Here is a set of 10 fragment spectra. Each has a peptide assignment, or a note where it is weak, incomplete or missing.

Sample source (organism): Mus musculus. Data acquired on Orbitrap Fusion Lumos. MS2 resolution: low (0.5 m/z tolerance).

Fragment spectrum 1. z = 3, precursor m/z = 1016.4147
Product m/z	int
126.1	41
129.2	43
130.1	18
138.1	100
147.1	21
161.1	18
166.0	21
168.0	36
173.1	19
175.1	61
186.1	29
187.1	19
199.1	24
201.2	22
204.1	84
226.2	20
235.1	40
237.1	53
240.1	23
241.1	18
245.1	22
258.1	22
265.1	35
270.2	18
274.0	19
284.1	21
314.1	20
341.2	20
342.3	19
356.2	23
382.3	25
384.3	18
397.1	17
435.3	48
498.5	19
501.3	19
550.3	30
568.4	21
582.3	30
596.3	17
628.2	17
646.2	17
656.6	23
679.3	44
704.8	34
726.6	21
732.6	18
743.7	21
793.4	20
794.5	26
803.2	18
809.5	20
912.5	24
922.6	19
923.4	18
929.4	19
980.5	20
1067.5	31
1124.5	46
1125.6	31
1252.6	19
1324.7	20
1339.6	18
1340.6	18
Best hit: TSIGS(+79.97)SSSEEYKQEDSQGSGEDEDFIR
Confidence in the match: 20%
Not ruled out: TSIGSS(+79.97)SSEEYKQEDSQGSGEDEDFIR (15%); TS(+79.97)IGSSSSEEYKQEDSQGSGEDEDFIR (15%); TSIGSSS(+79.97)SEEYKQEDSQGSGEDEDFIR (15%)
The doubt is over which residue is modified.
Fragment assignments (best match):
m/z 161.1: a2
m/z 175.1: y1
m/z 270.2: y2-H2O
m/z 284.1: b3-H2O
m/z 341.2: b4-H2O
m/z 435.3: y3
m/z 550.3: y4
m/z 679.3: y5
m/z 794.5: y6
m/z 923.4: y7
m/z 980.5: y8
m/z 1067.5: y9
m/z 1124.5: y10
m/z 1125.6: y10 M+1
m/z 1252.6: y11
m/z 1324.7: y24-H3PO4²⁺
m/z 1339.6: y12
m/z 1340.6: y12 M+1

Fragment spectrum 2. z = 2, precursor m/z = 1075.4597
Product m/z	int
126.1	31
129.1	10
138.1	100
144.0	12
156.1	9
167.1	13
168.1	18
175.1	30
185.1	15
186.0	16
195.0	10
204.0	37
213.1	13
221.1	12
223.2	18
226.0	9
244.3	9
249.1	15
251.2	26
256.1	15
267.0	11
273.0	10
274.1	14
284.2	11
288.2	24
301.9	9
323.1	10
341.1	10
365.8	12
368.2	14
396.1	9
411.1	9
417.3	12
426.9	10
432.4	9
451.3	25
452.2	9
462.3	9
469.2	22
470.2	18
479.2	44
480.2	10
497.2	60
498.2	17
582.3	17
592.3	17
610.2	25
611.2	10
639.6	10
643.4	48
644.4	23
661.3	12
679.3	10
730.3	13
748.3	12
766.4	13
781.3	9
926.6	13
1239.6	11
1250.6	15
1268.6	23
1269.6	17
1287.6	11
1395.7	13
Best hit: ETEHISSPWGES(+79.97)SPEELR
Confidence in the match: 45%
Not ruled out: ETEHISSPWGESS(+79.97)PEELR (25%); ETEHISS(+79.97)PWGESSPEELR (20%); ETEHIS(+79.97)SPWGESSPEELR (5%)
The doubt is over which residue is modified.
Fragment assignments (best match):
m/z 175.1: y1
m/z 213.1: b2-H2O
m/z 288.2: y2
m/z 417.3: y3
m/z 469.2: a4
m/z 479.2: b4-H2O
m/z 480.2: b4-H2O M+1
m/z 497.2: b4
m/z 498.2: b4 M+1
m/z 582.3: a5
m/z 592.3: b5-H2O
m/z 610.2: b5
m/z 611.2: b5 M+1
m/z 643.4: y5
m/z 644.4: y5 M+1
m/z 679.3: b6-H2O
m/z 730.3: y6
m/z 766.4: b7-H2O
m/z 1268.6: y11-H3PO4

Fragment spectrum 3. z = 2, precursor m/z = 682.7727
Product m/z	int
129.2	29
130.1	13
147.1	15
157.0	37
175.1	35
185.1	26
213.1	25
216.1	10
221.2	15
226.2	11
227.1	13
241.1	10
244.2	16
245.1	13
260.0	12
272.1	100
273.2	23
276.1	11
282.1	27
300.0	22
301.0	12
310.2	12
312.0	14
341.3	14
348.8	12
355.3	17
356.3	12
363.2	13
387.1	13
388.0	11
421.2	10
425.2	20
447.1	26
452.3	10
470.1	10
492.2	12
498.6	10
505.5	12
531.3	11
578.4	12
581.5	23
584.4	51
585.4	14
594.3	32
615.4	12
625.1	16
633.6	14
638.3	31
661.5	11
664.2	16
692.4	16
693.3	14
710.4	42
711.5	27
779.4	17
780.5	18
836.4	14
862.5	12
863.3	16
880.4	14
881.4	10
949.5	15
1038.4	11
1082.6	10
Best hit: SPDSTS(+79.97)PSYSTR
Confidence in the match: 90%
Not ruled out: SPDST(+79.97)SPSYSTR (5%)
The doubt is over which residue is modified.
Fragment assignments (best match):
m/z 157.0: a2
m/z 175.1: y1
m/z 185.1: b2
m/z 272.1: a3
m/z 276.1: y2
m/z 282.1: b3-H2O
m/z 300.0: b3
m/z 363.2: y3
m/z 387.1: b4
m/z 470.1: b5-H2O
m/z 692.4: y6-H2O
m/z 710.4: y6
m/z 779.4: y7-H3PO4
m/z 880.4: y8-H3PO4
m/z 881.4: y8-H3PO4 M+1
m/z 1082.6: y10-H3PO4

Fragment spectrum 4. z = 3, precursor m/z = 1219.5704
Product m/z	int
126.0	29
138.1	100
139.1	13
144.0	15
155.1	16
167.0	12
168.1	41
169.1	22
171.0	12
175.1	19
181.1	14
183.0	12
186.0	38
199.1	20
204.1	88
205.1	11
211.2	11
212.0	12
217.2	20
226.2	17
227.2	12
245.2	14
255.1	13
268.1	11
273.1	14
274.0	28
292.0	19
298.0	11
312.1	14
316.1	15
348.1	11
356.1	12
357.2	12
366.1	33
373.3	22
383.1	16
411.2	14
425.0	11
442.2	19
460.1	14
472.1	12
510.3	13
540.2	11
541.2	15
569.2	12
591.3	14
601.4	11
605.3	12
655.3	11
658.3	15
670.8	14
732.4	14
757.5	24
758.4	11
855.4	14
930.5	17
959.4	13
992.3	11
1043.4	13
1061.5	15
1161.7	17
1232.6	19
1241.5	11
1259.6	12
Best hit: none found

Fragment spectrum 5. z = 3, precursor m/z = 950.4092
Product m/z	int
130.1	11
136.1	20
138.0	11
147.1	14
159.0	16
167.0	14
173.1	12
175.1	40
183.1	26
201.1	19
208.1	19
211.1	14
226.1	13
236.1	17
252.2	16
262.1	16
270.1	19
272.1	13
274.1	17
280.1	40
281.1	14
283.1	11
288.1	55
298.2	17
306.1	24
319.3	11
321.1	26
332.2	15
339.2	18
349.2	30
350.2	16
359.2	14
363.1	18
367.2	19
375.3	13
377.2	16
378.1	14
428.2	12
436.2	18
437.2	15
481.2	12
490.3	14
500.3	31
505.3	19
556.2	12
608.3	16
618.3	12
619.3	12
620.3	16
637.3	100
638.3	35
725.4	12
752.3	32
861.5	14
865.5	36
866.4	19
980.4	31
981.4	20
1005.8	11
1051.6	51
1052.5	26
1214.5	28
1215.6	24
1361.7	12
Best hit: SSMASSPISS(+79.97)ISADSFYADIDHHTSR
Confidence in the match: 30%
Not ruled out: SSMASSPIS(+79.97)SISADSFYADIDHHTSR (30%); SSMASS(+79.97)PISSISADSFYADIDHHTSR (25%); SSMASSPISSISADS(+79.97)FYADIDHHTSR (5%)
The doubt is over which residue is modified.
Fragment assignments (best match):
m/z 136.1: immonium Y
m/z 147.1: a2
m/z 175.1: y1 or b2
m/z 262.1: y2
m/z 288.1: b3-H2O
m/z 306.1: b3
m/z 319.3: y5²⁺
m/z 349.2: a4
m/z 359.2: b4-H2O
m/z 363.1: y3
m/z 377.2: b4
m/z 436.2: a5
m/z 500.3: y4
m/z 620.3: y5-NH3 or a7
m/z 637.3: y5
m/z 638.3: y5 M+1
m/z 752.3: y6
m/z 861.5: y15²⁺
m/z 865.5: y7
m/z 866.4: y7 M+1
m/z 980.4: y8
m/z 981.4: y8 M+1
m/z 1051.6: y9
m/z 1052.5: y9 M+1
m/z 1214.5: y10
m/z 1361.7: y11

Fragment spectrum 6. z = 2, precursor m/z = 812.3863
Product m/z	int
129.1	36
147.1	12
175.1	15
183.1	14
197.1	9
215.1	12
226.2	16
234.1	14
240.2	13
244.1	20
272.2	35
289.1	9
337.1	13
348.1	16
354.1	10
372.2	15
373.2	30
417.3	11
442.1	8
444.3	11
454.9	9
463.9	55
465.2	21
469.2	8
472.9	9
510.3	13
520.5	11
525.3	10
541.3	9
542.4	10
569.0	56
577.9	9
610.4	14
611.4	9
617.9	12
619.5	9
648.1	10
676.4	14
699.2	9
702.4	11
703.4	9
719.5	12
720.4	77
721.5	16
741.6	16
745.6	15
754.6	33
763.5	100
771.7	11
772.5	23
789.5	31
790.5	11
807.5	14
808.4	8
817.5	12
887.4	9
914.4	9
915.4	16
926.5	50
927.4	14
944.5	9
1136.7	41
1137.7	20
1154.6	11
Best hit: SSGGT(+79.97)PLHSPLHTPR
Confidence in the match: 55%
Not ruled out: SSGGTPLHS(+79.97)PLHTPR (40%)
The doubt is over which residue is modified.
Fragment assignments (best match):
m/z 147.1: a2
m/z 175.1: b2 or y1
m/z 272.2: y2
m/z 289.1: b4
m/z 372.2: b5-H3PO4
m/z 373.2: y3
m/z 442.1: a5
m/z 463.9: y8-H2O²⁺
m/z 469.2: b6-H3PO4
m/z 472.9: y8²⁺
m/z 510.3: y4
m/z 577.9: y10²⁺
m/z 619.5: y11-H3PO4²⁺
m/z 676.4: b14-H3PO4²⁺ or y13-H3PO4²⁺
m/z 702.4: y6-H2O
m/z 720.4: y6
m/z 721.5: y6 M+1
m/z 763.5: precursor-H3PO4²⁺
m/z 807.5: y7
m/z 808.4: y7 M+1
m/z 944.5: y8
m/z 1154.6: y10

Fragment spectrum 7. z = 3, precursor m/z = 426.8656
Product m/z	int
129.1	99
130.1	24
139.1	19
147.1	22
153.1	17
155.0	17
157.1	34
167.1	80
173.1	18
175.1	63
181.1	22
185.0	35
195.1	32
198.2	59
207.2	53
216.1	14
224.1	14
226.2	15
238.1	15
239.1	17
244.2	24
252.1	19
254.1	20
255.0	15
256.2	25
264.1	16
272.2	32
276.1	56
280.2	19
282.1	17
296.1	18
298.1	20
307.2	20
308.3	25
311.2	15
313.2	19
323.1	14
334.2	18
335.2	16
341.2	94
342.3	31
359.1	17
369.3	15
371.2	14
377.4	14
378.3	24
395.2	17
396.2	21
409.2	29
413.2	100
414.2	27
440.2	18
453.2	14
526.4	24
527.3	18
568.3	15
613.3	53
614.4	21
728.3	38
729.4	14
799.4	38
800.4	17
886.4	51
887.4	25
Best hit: KS(+79.97)PSADSIHTR
Confidence in the match: 70%
Not ruled out: KSPS(+79.97)ADSIHTR (30%)
The doubt is over which residue is modified.
Fragment assignments (best match):
m/z 157.1: y1-H2O
m/z 175.1: y1
m/z 198.2: b2-H3PO4
m/z 207.2: y3²⁺
m/z 276.1: y2
m/z 296.1: b2
m/z 307.2: y5²⁺
m/z 377.4: b7²⁺
m/z 395.2: y3-H2O
m/z 396.2: y3-NH3
m/z 413.2: y3
m/z 414.2: y3 M+1
m/z 453.2: b5-H3PO4 or b9-H3PO4²⁺
m/z 526.4: y4
m/z 568.3: b6-H3PO4
m/z 613.3: y5
m/z 614.4: y5 M+1
m/z 728.3: y6
m/z 729.4: y6 M+1
m/z 799.4: y7
m/z 800.4: y7 M+1
m/z 886.4: y8
m/z 887.4: y8 M+1

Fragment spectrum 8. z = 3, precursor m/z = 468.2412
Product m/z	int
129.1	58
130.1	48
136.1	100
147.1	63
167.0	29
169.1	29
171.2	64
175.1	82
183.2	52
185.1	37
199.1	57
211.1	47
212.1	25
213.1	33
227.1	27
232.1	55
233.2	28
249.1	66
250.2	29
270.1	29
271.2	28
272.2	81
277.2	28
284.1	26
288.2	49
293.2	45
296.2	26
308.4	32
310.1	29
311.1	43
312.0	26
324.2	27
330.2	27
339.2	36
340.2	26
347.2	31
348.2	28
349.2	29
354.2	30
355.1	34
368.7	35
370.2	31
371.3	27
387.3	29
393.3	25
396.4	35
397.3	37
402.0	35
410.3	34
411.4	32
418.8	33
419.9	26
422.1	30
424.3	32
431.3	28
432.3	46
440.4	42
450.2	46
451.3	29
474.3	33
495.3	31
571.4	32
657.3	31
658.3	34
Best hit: T(+79.97)PPLQQSPSVIR
Confidence in the match: 75%
Not ruled out: TPPLQQS(+79.97)PSVIR (25%)
The doubt is over which residue is modified.
Fragment assignments (best match):
m/z 175.1: y1
m/z 270.1: y2-H2O
m/z 288.2: y2
m/z 324.2: b6-H3PO4²⁺
m/z 387.3: y3
m/z 474.3: y4
m/z 571.4: y5
m/z 658.3: y6

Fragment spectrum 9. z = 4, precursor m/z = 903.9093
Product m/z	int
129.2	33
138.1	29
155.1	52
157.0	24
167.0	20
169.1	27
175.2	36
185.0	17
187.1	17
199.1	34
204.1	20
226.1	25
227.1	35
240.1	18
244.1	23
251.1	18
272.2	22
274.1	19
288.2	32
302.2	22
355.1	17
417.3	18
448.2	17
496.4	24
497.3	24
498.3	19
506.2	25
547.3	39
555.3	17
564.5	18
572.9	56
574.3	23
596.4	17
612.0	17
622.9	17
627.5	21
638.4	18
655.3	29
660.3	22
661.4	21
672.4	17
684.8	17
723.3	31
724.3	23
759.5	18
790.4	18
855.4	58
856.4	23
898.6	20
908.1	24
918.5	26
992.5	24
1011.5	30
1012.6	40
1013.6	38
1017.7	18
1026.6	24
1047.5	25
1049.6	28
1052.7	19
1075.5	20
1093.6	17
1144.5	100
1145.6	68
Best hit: RPASGADSLHTPEPESLS(+79.97)PGTPGFPEQEEDELR
Confidence in the match: 60%
Not ruled out: RPASGADSLHTPEPES(+79.97)LSPGTPGFPEQEEDELR (20%); RPASGADSLHTPEPESLSPGT(+79.97)PGFPEQEEDELR (15%)
The doubt is over which residue is modified.
Fragment assignments (best match):
m/z 129.2: a1
m/z 175.2: y1
m/z 226.1: a2 or b5-H2O²⁺
m/z 288.2: y2
m/z 417.3: y3
m/z 547.3: b11²⁺
m/z 572.9: y9²⁺
m/z 655.3: b7
m/z 660.3: b13²⁺
m/z 661.4: y5
m/z 790.4: y6
m/z 855.4: b9
m/z 856.4: b9 M+1
m/z 908.1: b18-H3PO4²⁺
m/z 918.5: y7
m/z 992.5: b10
m/z 1047.5: y8
m/z 1093.6: b11
m/z 1144.5: y9
m/z 1145.6: y9 M+1

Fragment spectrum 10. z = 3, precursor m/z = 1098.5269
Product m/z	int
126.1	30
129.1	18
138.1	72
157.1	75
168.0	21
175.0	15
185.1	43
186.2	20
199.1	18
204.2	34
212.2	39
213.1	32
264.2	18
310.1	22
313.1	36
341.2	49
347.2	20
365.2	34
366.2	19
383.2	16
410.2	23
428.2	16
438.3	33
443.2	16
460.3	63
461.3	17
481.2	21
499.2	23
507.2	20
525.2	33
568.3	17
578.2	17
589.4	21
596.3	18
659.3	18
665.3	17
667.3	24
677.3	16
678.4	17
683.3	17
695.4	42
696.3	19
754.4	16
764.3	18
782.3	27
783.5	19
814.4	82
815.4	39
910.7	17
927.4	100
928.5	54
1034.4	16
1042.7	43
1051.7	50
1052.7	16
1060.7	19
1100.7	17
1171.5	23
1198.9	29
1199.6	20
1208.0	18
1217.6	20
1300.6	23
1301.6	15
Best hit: SPPDQSAVPNTPPST(+79.97)PVKLEEDLPQEPTSR
Confidence in the match: 85%
Not ruled out: SPPDQSAVPNTPPS(+79.97)TPVKLEEDLPQEPTSR (10%)
The doubt is over which residue is modified.
Fragment assignments (best match):
m/z 157.1: a2 or y1-H2O
m/z 175.0: y1
m/z 185.1: b2
m/z 264.2: b3-H2O
m/z 443.2: y4-NH3
m/z 460.3: y4
m/z 461.3: y4 M+1
m/z 507.2: b5-H2O
m/z 525.2: b5
m/z 589.4: y5
m/z 596.3: b12²⁺
m/z 665.3: b7-H2O
m/z 683.3: b7
m/z 764.3: b8-H2O
m/z 782.3: b8
m/z 814.4: y7
m/z 815.4: y7 M+1
m/z 927.4: y8
m/z 928.5: y8 M+1
m/z 1042.7: y9
m/z 1051.7: y19-H3PO4²⁺ or y18²⁺
m/z 1100.7: y19²⁺
m/z 1171.5: y10
m/z 1208.0: y21²⁺ or y22-H3PO4²⁺
m/z 1300.6: y11
m/z 1301.6: y11 M+1